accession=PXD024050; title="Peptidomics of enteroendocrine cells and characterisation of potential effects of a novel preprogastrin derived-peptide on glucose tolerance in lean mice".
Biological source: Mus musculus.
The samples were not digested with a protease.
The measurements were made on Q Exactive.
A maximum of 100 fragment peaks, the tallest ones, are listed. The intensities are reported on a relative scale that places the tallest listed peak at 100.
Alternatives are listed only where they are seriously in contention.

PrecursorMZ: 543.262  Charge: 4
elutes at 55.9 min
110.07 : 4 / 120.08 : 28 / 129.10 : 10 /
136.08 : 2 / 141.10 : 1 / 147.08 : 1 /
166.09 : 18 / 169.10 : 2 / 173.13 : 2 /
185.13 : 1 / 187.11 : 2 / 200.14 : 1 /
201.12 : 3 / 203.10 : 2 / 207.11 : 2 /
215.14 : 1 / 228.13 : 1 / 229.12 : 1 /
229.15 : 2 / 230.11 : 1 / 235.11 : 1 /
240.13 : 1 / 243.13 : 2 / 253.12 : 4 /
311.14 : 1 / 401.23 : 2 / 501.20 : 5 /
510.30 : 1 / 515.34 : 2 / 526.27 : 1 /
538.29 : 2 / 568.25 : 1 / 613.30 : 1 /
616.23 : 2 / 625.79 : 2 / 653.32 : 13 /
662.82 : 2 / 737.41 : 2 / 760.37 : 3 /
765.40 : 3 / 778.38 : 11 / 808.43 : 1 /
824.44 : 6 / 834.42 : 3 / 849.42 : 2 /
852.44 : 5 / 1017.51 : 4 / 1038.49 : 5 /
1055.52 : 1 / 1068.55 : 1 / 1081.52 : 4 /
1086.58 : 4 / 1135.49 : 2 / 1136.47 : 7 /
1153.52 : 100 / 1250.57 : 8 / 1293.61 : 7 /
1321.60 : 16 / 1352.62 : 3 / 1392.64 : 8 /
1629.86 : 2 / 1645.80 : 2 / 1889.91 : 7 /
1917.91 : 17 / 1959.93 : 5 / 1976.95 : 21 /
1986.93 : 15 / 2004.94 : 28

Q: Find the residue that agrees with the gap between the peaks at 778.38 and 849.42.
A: Gap 71.04: alanine (A), residue mass 71.04.

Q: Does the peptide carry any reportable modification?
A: Nope.

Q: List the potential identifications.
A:
- RMLHDNRDDPAAPRQSGSF, 99%

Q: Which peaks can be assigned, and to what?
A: 110.07 [Imm-H], 120.08 [Imm-F], 141.10 [internal-PA-28], 166.09 [y1], 169.10 [internal-PA], 235.11 [y2-18], 240.13 [internal-PAA], 253.12 [y2], 401.23 [b3], 501.20 [internal-DNRD], 510.30 [a4], 526.27 [internal-PRQSG], 538.29 [b4], 568.25 [b9-18^2+], 613.30 [internal-PRQSGS], 625.79 [b10^2+], 653.32 [b5], 760.37 [y7-18], 778.38 [y7], 849.42 [y8], 1017.51 [y10], 1038.49 [b8], 1153.52 [b9], 1250.57 [b10], 1293.61 [a11], 1321.60 [b11], 1392.64 [b12], 1645.80 [b14], 1889.91 [a17], 1917.91 [b17], 1976.95 [a18], 1986.93 [b18-18], 2004.94 [b18]